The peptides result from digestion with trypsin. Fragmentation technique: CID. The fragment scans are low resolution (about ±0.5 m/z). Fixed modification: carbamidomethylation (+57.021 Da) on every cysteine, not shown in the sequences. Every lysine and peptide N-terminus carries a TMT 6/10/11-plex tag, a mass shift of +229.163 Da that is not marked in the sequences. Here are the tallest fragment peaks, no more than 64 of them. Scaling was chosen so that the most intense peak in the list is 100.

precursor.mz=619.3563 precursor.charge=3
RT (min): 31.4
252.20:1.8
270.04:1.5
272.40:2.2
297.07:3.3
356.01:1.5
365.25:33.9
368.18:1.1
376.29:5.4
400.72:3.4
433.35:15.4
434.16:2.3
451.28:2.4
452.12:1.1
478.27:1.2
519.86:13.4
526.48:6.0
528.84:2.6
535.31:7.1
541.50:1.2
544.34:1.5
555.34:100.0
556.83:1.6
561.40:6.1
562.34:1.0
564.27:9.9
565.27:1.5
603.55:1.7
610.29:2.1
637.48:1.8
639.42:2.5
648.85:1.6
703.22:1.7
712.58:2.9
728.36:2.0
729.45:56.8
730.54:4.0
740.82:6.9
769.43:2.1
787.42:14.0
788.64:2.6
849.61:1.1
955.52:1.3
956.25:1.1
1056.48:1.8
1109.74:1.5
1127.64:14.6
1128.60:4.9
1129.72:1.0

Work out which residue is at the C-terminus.
Lysine (K)

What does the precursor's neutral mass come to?
1855.047 Da [(m/z − 1.00728) × 3].

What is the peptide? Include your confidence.
EVESLPATAPAQGK
Conf.: 99%

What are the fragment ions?
  365.25 y5(2+)
  376.29 y1
  400.72 y6(2+)
  433.35 y2
  434.16 y2+i
  451.28 y7(2+)
  519.86 b8-18(2+)
  526.48 y9-18(2+)
  528.84 b8(2+)
  535.31 y9(2+)
  555.34 b9-18(2+)
  561.40 y3
  562.34 y3+i
  564.27 b9(2+)
  639.42 b11-18(2+)
  729.45 y5
  730.54 y5+i
  769.43 b5-18
  787.42 b5
  955.52 b7
  1127.64 b9
  1128.60 b9+i

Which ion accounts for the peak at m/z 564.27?
The m/z 564.27 peak is b9(2+), meaning the first 9 residues (EVESLPATA), charge 2+.

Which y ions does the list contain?
y1, y2, y3, y5, y6, y7 and y9.

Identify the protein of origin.
Disks large-associated protein 5 (Dlgap5, Q8K4R9, Mus musculus), residues 288 to 301.